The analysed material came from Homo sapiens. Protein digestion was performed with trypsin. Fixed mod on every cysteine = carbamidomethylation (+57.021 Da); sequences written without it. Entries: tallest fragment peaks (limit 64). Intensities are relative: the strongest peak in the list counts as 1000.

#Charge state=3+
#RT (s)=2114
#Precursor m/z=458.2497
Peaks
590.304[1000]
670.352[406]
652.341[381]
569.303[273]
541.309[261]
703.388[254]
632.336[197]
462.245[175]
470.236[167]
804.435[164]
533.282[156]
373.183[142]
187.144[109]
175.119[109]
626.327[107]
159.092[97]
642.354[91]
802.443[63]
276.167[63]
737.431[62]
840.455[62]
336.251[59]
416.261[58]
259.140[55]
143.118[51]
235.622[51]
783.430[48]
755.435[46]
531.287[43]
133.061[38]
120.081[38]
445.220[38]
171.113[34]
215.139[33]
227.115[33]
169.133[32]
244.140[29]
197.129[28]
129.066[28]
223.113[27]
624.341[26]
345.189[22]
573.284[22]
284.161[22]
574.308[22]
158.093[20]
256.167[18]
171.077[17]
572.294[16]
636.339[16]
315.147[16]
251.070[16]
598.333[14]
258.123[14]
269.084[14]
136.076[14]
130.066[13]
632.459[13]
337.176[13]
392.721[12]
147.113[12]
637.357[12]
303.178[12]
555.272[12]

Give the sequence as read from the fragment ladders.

The neutral mass calculated from the precursor m/z 458.2497 and charge 3+ is 1371.727 Da.

Beginning at water plus a proton (19.018), read the y ions from the C-terminus:
y1 175.119: +156.101 = R
y2 276.167: +101.048 = T
y3 462.245: +186.078 = W
y4 533.282: +71.037 = A
y5 590.304: +57.022 = G
y6 703.388: +113.084 = L/I
y7 804.435: +101.047 = T
Between the last y ion and the whole peptide (MH+): 568.30 = a gap, left open

The b ions, taken from the N-terminus, build up from a proton (1.007):
b2 244.140: +243.133 = a mass that would fit D + K, or R + S
b3 373.183: +129.043 = E
b4 470.236: +97.053 = P
b5 569.303: +99.067 = V
b6 670.352: +101.049 = T
b7 783.430: +113.078 = L/I
b8 840.455: +57.025 = G

The steps fix [gap 243.133]EPVTLGAWTR, where a mass stands for residues that they leave open. L is written for L/I.

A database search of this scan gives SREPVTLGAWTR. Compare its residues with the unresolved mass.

243.133 = SR (calculated 243.133)
The whole peptide comes to 1371.726 Da, against 1371.727 measured.

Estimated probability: 99%
Peak annotations:
129.066 internal GA
143.118 internal LG-CO
158.093 y1-NH3
159.092 immonium W
169.133 internal PV-CO
171.113 internal LG
175.119 y1
187.144 internal TL-CO
197.129 internal PV
215.139 internal TL
223.113 y3-NH3²⁺
227.115 b2-NH3
235.622 b4²⁺
244.140 b2
258.123 internal AW
259.140 y2-NH3
276.167 y2
315.147 internal GAW
345.189 a3
373.183 b3
445.220 y3-NH3
462.245 y3
470.236 b4
533.282 y4
541.309 a5
569.303 b5
572.294 y5-H2O
590.304 y5
642.354 a6
652.341 b6-H2O
670.352 b6
703.388 y6
755.435 a7
783.430 b7
804.435 y7
840.455 b8